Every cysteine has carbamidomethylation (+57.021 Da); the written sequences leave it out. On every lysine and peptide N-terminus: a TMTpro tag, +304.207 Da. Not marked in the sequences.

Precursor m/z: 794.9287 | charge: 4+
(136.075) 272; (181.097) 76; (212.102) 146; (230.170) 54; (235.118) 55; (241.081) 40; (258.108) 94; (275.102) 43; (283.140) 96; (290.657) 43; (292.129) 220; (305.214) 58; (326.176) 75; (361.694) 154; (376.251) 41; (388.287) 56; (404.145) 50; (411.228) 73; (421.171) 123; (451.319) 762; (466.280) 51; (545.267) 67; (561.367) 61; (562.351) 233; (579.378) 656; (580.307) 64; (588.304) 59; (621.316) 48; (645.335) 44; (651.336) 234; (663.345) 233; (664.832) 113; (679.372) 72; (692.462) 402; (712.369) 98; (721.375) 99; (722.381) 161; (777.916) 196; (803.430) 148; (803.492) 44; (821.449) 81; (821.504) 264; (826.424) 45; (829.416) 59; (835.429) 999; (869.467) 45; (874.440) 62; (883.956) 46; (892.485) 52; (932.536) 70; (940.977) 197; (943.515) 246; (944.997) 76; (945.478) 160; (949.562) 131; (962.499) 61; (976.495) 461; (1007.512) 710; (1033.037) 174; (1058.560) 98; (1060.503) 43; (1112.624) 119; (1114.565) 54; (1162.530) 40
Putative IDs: {"AGM[+15.9949]AAVADPHSLLDPNAIYQELQK": 0.99}
Elemental formula: C128[13C]14H228N32[15N]4O43S | Calculated mass: 3175.6833 Da | Backbone bonds with an ion: 20 of 23 | Organism: Homo sapiens | Residues the ladder does not order: G2-M3, P9-H10
What each peak is:
(136.075) 272 [immonium Y]; (181.097) 76 [?]; (212.102) 146 [internal-PN]; (230.170) 54 [?]; (235.118) 55 [internal-PH]; (241.081) 40 [?]; (258.108) 94 [internal-QE]; (275.102) 43 [?]; (283.140) 96 [internal-PNA]; (290.657) 43 [?]; (292.129) 220 [internal-YQ]; (305.214) 58 [whole tag]; (326.176) 75 [?]; (361.694) 154 [?]; (376.251) 41 [b(1)]; (388.287) 56 [?]; (404.145) 50 [?]; (411.228) 73 [?]; (421.171) 123 [internal-YQE]; (451.319) 762 [y(1)]; (466.280) 51 [y(5)-H2O^2]; (545.267) 67 [?]; (561.367) 61 [y(2)-H2O]; (562.351) 233 [y(2)-NH3]; (579.378) 656 [y(2)]; (580.307) 64 [b(3)]; (588.304) 59 [?]; (621.316) 48 [b(10)^2]; (645.335) 44 [?]; (651.336) 234 [?]; (663.345) 233 [internal-PHSLLD]; (664.832) 113 [b(11)^2]; (679.372) 72 [?]; (692.462) 402 [y(3)]; (712.369) 98 [b(12)-H2O^2]; (721.375) 99 [b(12)^2]; (722.381) 161 [b(5)]; (777.916) 196 [b(13)^2]; (803.430) 148 [?]; (803.492) 44 [y(4)-H2O]; (821.449) 81 [b(6)]; (821.504) 264 [y(4)]; (826.424) 45 [b(14)-H2O^2]; (829.416) 59 [?]; (835.429) 999 [b(14)^2]; (869.467) 45 [?]; (874.440) 62 [?]; (883.956) 46 [b(15)^2]; (892.485) 52 [b(7)]; (932.536) 70 [y(5)-NH3]; (940.977) 197 [b(16)^2]; (943.515) 246 [b(8)-CH4SO]; (944.997) 76 [?]; (945.478) 160 [?]; (949.562) 131 [y(5)]; (962.499) 61 [?]; (976.495) 461 [b(17)^2]; (1007.512) 710 [b(8)]; (1033.037) 174 [b(18)^2]; (1058.560) 98 [?]; (1060.503) 43 [?]; (1112.624) 119 [y(6)]; (1114.565) 54 [b(19)^2]; (1162.530) 40 [?]

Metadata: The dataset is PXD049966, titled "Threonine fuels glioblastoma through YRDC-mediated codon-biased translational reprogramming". This sample is of Homo sapiens origin. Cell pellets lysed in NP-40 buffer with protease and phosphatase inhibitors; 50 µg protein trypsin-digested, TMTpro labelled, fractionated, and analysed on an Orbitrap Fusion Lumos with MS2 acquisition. Sample details: strain: GSC456; material: glioblastoma stem cells; health: glioblastoma; fraction: 04. Proteins were proteolysed with trypsin. The peptide ions were fragmented by HCD; the mass spectrometer was Orbitrap Fusion Lumos.